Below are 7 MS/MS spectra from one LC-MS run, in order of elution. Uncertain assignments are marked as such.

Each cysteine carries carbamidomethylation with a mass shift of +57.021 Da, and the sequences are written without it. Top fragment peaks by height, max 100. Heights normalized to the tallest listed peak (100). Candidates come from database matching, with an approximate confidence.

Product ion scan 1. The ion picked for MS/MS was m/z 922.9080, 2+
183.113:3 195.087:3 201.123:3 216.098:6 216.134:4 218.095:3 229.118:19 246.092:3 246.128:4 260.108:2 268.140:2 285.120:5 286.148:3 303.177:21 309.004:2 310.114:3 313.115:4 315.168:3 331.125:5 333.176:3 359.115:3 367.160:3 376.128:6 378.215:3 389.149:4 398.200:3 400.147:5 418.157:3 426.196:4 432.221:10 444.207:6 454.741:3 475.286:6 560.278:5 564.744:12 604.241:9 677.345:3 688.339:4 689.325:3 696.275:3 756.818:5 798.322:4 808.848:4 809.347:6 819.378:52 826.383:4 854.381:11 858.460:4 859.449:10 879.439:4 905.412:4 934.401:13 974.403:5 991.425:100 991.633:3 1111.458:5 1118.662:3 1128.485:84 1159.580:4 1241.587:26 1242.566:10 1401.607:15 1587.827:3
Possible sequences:
#1 LDSQCLHGDMQQEQR, 99%
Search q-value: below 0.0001
Fragment assignments: 195.087: int. HG, 201.123: a2, 216.098: int. SQ, 229.118: b2, 260.108: int. MQ, 286.148: y2-NH3, 303.177: y2, 310.114: int. HGD, 313.115: int. DSQ-H2O, 331.125: int. DSQ, 376.128: int. SQC, 426.196: b4-H2O, 432.221: y3, 444.207: b4, 560.278: y4, 564.744: y9^2, 604.241: b5, 688.339: y5, 756.818: y12-NH3^2, 808.848: y13^2, 809.347: y13^2 M+1, 819.378: y6, 826.383: a7, 854.381: b7, 934.401: y7, 974.403: y8-NH3, 991.425: y8, 1111.458: y9-NH3, 1128.485: y9, 1241.587: y10, 1401.607: y11

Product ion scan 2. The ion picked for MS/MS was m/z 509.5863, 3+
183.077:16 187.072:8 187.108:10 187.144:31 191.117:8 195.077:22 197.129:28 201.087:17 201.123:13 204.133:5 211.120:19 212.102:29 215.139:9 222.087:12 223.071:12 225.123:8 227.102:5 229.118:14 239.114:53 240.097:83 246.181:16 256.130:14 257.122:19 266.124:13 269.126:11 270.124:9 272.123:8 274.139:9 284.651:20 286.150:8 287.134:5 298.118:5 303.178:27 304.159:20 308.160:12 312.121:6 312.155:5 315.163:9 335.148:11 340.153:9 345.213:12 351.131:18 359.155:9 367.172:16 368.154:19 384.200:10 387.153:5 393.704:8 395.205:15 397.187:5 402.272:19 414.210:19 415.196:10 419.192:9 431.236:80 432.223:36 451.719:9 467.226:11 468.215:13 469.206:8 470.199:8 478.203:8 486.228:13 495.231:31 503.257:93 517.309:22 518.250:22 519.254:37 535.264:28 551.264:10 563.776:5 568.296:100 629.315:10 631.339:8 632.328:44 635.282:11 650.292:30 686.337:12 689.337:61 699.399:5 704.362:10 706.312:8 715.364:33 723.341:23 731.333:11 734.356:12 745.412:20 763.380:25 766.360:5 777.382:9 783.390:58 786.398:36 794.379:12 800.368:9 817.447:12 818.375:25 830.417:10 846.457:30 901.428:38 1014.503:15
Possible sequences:
#1 QQQQLDAFHQQR, 99%
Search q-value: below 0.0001
Fragment assignments: 239.114: b2-H2O, 240.097: b2-NH3, 257.122: b2, 284.651: y4^2, 286.150: y2-NH3, 303.178: y2, 367.172: b3-H2O, 368.154: b3-NH3, 393.704: y6^2, 414.210: y3-NH3, 431.236: y3, 495.231: b4-H2O, 551.264: y4-NH3, 568.296: y4, 715.364: y5, 723.341: b6-H2O, 786.398: y6, 794.379: b7-H2O, 901.428: y7, 1014.503: y8

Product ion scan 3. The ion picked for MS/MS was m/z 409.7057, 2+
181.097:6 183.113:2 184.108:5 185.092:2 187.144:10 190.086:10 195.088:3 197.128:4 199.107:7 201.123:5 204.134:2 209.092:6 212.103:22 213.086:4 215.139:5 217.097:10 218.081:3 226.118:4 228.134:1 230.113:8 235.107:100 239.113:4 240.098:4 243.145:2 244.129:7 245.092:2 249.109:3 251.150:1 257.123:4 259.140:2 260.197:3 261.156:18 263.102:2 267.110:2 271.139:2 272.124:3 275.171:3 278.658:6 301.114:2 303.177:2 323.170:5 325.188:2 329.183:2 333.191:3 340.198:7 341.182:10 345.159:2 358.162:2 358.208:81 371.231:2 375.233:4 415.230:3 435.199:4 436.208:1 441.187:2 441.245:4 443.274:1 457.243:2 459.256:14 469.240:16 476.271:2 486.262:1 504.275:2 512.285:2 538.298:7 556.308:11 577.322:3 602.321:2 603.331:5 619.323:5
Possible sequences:
#1 DFPTPNK, 90%
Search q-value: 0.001
Fragment assignments: 181.097: int. PT-H2O, 184.108: int. PN-CO, 199.107: int. PT, 212.103: int. PN, 235.107: a2, 243.145: y2-H2O, 244.129: y2-NH3, 245.092: b2-H2O, 261.156: y2, 263.102: b2, 278.658: y5^2, 340.198: y3-H2O, 341.182: y3-NH3, 358.208: y3, 441.245: y4-H2O, 459.256: y4, 538.298: y5-H2O, 556.308: y5

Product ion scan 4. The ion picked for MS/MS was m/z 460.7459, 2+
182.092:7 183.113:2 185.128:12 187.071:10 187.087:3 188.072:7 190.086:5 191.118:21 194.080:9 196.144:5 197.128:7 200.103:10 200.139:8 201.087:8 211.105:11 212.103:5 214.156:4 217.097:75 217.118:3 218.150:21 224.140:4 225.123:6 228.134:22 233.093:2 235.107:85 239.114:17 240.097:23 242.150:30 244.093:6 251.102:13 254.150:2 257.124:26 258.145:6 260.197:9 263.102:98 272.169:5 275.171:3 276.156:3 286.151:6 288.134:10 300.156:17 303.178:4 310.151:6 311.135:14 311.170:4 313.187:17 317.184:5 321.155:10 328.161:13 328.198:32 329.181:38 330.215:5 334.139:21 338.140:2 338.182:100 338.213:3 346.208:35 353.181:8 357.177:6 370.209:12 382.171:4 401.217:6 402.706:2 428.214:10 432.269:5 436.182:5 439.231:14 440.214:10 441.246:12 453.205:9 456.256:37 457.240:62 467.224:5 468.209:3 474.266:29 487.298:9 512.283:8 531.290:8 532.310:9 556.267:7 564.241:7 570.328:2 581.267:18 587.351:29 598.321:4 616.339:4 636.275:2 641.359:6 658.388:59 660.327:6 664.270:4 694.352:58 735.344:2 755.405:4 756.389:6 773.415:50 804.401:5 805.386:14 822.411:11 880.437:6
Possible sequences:
#1 FDALQQAK, 99%
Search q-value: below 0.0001
Fragment assignments: 200.139: y2-H2O, 218.150: y2, 235.107: a2, 263.102: b2, 300.156: int. DAL, 313.187: int. ALQ, 328.161: int. QQA, 328.198: y3-H2O, 329.181: y3-NH3, 334.139: b3, 346.208: y3, 370.209: int. LQQ, 428.214: int. DALQ, 441.246: int. ALQQ, 456.256: y4-H2O, 457.240: y4-NH3, 474.266: y4, 570.328: y5-NH3, 587.351: y5, 641.359: y6-NH3, 658.388: y6, 755.405: y7-H2O, 756.389: y7-NH3, 773.415: y7

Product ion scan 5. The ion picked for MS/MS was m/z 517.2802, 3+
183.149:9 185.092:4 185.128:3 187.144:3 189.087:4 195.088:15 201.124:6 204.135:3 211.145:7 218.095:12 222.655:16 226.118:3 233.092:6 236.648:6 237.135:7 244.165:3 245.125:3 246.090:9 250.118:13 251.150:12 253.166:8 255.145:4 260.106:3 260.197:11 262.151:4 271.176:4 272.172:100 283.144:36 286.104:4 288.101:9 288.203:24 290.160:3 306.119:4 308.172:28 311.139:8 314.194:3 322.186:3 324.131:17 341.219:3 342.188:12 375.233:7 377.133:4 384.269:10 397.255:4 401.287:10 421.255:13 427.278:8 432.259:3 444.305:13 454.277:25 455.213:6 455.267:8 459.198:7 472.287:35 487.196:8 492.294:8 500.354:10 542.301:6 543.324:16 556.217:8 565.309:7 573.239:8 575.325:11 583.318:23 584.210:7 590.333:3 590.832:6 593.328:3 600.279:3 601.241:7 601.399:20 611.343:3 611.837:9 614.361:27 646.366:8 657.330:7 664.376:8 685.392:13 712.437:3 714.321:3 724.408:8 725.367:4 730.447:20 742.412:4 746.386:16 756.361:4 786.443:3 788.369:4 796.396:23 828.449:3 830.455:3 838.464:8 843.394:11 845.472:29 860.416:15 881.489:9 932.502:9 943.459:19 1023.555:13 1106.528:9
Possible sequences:
#1 YFAGGRPLEDIRR, 60%
Fragment assignments: 222.655: y3^2, 283.144: a2, 311.139: b2, 314.194: y2-NH3, 427.278: y3-NH3, 444.305: y3, 542.301: y4-NH3, 611.343: y11-H2O^2, 611.837: y11-NH3^2, 881.489: y7-NH3, 1106.528: b10

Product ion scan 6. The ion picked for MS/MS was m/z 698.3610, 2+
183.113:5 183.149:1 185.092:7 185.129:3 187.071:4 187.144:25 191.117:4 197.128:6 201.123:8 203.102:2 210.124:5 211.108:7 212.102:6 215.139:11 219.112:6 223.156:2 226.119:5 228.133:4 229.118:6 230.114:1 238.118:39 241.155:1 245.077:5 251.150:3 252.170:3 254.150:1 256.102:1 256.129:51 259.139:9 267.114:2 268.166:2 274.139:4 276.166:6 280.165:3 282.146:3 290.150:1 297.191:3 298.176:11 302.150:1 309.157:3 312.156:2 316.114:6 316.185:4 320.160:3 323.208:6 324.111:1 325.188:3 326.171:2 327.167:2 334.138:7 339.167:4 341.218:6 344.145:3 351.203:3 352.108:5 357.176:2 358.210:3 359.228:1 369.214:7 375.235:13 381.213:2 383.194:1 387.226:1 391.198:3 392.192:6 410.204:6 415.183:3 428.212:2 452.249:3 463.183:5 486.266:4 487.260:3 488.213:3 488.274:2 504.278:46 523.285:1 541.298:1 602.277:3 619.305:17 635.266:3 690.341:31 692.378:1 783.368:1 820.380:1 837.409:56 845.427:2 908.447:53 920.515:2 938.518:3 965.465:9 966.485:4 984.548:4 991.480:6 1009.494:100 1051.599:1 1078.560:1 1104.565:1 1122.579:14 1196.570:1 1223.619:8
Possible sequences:
#1 ATTITAFADEVTR, 99%
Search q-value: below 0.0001
Fragment assignments: 183.113: int. VT-H2O, 185.092: int. TT-H2O, 187.071: int. AD, 187.144: int. TI-CO, 191.117: int. AF-CO, 197.128: int. TI-H2O, 201.123: int. VT, 203.102: int. TT, 211.108: int. EV-H2O, 215.139: int. TI, 219.112: int. AF, 229.118: int. EV, 245.077: int. DE, 256.129: b3-H2O, 259.139: y2-NH3, 274.139: b3, 276.166: y2, 290.150: int. AFA, 298.176: int. TTI-H2O, 302.150: int. TAF-H2O, 316.114: int. ADE, 316.185: int. TTI, 320.160: int. TAF, 334.138: int. FAD, 344.145: int. DEV, 358.210: y3-NH3, 359.228: a4, 369.214: b4-H2O, 375.235: y3, 387.226: b4, 391.198: int. TAFA, 410.204: y7-H2O^2, 415.183: int. ADEV, 463.183: int. FADE, 486.266: y4-H2O, 488.274: b5, 504.278: y4, 541.298: b6-H2O, 602.277: y5-NH3, 619.305: y5, 690.341: y6, 820.380: y7-NH3, 837.409: y7, 908.447: y8, 991.480: y9-H2O, 1009.494: y9, 1104.565: y10-H2O, 1122.579: y10, 1223.619: y11

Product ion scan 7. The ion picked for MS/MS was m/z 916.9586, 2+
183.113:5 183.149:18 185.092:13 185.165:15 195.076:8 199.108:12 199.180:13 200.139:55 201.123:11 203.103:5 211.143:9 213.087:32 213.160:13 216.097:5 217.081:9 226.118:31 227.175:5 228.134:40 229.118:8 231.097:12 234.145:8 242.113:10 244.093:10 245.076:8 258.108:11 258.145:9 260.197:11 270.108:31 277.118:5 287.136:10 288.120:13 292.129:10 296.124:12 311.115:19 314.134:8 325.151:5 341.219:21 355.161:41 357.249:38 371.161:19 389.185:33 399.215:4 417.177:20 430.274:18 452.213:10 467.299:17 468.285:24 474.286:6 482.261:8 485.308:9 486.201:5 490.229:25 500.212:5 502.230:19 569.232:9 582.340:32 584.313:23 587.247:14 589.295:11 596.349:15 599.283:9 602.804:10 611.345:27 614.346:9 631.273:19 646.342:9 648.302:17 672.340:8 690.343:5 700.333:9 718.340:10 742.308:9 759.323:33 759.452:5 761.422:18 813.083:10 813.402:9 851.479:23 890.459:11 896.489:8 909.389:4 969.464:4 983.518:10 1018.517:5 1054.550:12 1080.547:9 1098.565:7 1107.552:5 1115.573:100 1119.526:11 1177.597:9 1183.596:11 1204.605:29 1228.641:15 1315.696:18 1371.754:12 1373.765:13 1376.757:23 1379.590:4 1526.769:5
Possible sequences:
#1 TPDGFSLPQEFEQPLK, 99%
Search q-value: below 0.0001
Fragment assignments: 199.108: b2, 260.197: y2, 270.108: int. PDG, 292.129: int. GFS, 296.124: b3-H2O, 314.134: b3, 355.161: int. PQE, 357.249: y3, 371.161: b4, 417.177: int. PDGF, 467.299: y4-H2O, 468.285: y4-NH3, 485.308: y4, 500.212: b5-H2O, 502.230: int. PQEF, 587.247: b6-H2O, 614.346: y5, 631.273: int. PQEFE, 690.343: a7, 700.333: b7-H2O, 718.340: b7, 761.422: y6, 890.459: y7, 1018.517: y8, 1115.573: y9, 1315.696: y11

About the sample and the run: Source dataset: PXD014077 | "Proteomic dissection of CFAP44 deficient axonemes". Material from Leishmania mexicana MHOM/GT/2001/U1103 was analysed. The study asks how loss of the axonemal protein CFAP44 changes the protein composition of the Leishmania mexicana flagellar axoneme. Flagellar skeletons were purified from CFAP44 knockout promastigotes and the parental Cas9 T7 line and compared by label-free quantitative proteomics. The peptides result from digestion with trypsin. The fragmentation method was HCD, and the measurements were made on Q Exactive.